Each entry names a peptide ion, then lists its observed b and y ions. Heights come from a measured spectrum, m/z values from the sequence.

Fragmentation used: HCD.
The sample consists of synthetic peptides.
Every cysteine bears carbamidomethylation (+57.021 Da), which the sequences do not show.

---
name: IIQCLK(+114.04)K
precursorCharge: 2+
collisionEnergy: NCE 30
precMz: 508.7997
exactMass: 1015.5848
mz: [147.1128,227.1754,355.2340,389.2507,395.7156,452.2577,502.3347,662.3654,790.4240,903.5081]
intensity: [2400,3501,800,3100,2600,3200,2099,6298,9999,2500]
ion: ["y1","b2","b3","y2","y5^2","y6^2","y3","y4","y5","y6"]

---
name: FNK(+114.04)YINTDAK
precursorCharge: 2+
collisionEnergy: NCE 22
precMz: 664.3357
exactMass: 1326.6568
mz: [147.1128,218.1499,262.1186,333.1768,434.2245,504.2565,533.7800,548.2675,590.8015,661.3515,667.3198,780.4039,824.4149,894.4468,995.4945,1066.5527,1110.5215,1181.5586]
intensity: [900,3501,2099,700,1500,5497,6801,5097,4599,5000,1999,2400,9999,600,500,4699,2400,1000]
ion: ["y1","y2","b2","y3","y4","b3","y8^2","y5","y9^2","y6","b4","b5","y7","b6","b7","y8","b8","b9"]

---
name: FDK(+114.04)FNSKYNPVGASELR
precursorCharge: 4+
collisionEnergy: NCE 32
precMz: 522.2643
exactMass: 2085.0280
mz: [175.1190,263.1026,288.2030,417.2456,504.2776,505.2405,572.7747,575.3148,629.7962,632.3362,652.3090,678.3226,731.4046,766.3519,853.3839,981.4789]
intensity: [300,300,800,200,1100,300,500,500,3999,9999,300,300,200,100,200,200]
ion: ["y1","b2","y2","y3","y4","b3","b8^2","y5","b9^2","y6","b4","b10^2","y7","b5","b6","b7"]

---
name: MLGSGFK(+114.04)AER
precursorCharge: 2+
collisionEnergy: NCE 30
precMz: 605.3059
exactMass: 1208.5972
mz: [175.1190,245.1318,302.1533,304.1616,375.1987,382.7061,389.1853,411.2169,454.7329,483.2436,539.7856,617.3365,764.4050,821.4265,908.4584,965.4799,1078.5640]
intensity: [700,1700,600,200,900,200,100,500,800,1400,1300,1100,900,1899,1400,9999,1300]
ion: ["y1","b2","b3","y2","y3","y5^2","b4","y6^2","y7^2","y8^2","y9^2","y4","y5","y6","y7","y8","y9"]

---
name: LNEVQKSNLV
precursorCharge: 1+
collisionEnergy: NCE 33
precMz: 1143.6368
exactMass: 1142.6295
mz: [228.1343,357.1768,456.2453,560.3402,584.3038,688.3988,799.4308,913.4738]
intensity: [5297,9999,3501,3200,1000,1300,3100,1899]
ion: ["b2","b3","b4","y5","b5","y6","b7","b8"]

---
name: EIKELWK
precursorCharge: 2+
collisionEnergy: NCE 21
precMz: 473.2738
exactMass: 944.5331
mz: [147.1128,243.1339,333.1921,352.2105,408.7525,446.2762,500.2715,575.3188,703.4138,799.4349]
intensity: [5600,1800,1400,2400,9999,2400,800,2700,7402,1500]
ion: ["y1","b2","y2","y5^2","y6^2","y3","b4","y4","y5","b6"]

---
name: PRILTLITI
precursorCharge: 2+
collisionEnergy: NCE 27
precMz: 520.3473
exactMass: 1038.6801
mz: [132.1019,233.1496,346.2336,347.7342,404.2762,454.8000,480.3293,581.3770,694.4610,807.5451,908.5928]
intensity: [1600,7099,200,600,600,2199,300,800,5800,9999,1800]
ion: ["y1","y2","y3","b6^2","b7^2","b8^2","b4","b5","b6","b7","b8"]

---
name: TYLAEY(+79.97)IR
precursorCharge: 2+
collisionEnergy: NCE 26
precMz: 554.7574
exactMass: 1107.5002
mz: [175.1190,265.1183,288.2030,378.2024,422.7019,449.2395,504.2335,531.2327,660.2753,731.3124,844.3964,1007.4598]
intensity: [200,6298,200,1500,1300,300,400,1000,2500,8300,9999,200]
ion: ["y1","b2","y2","b3","y6^2","b4","y7^2","y3","y4","y5","y6","y7"]

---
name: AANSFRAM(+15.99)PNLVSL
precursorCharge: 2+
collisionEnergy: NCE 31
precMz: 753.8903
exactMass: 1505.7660
mz: [132.1019,143.0815,219.1339,257.1244,318.2024,344.1565,433.2029,481.7293,491.2249,538.7507,595.2928,642.3821,644.8270,647.3260,688.3430,718.3631,865.3985,1076.4941,1189.5782,1288.6467]
intensity: [700,1000,5000,1000,600,700,800,300,300,7201,9999,1000,900,900,700,1100,8700,3000,3601,1400]
ion: ["y1","b2","y2","b3","y3","b4","b8^2","b9^2","b5","b10^2","b11^2","y6","b12^2","b6","b13^2","b7","b8","b10","b11","b12"]